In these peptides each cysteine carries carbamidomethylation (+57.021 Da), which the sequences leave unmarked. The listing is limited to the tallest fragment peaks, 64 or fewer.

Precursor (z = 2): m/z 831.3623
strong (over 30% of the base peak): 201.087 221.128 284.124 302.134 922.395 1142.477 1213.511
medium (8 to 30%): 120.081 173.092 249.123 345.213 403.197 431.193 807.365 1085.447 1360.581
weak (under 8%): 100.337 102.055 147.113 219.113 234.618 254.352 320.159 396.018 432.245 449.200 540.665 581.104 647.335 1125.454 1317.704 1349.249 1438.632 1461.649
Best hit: AETFAGYDCTNSPTK
Probability: 0.99
PTMs: only the fixed ones | Chemical formula: C70H104N18O27S | Monoisotopic mass: 1660.7039 Da | Error: +3.7 ppm | Intensity explained: 90% | Backbone bonds with an ion: 11 of 14 | Protein: Rho guanine nucleotide exchange factor 18 (ARHGEF18, Q6ZSZ5) | Location: 910-924 | Protein's organism: Homo sapiens
Interpreted peaks: y10 1142.477, y11 1213.511, b2 201.087, b3-H2O 284.124, int TF-CO 221.128, y8 922.395, b3 302.134, y7 807.365, y9 1085.447, imm(F) 120.081, y3 345.213, int TF 249.123, y12 1360.581, a2 173.092, b4-H2O 431.193, y6 647.335, int FA 219.113, y10-NH3 1125.454, y4 432.245, imm(E) 102.055, int TFA 320.159, y1 147.113, b4 449.200

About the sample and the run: Organism of origin: Homo sapiens. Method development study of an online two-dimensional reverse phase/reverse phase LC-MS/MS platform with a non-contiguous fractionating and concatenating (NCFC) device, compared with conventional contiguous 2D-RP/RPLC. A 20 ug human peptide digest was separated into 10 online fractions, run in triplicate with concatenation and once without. Sample details: fraction: 07. The proteins were cleaved with trypsin. Frag. method: HCD.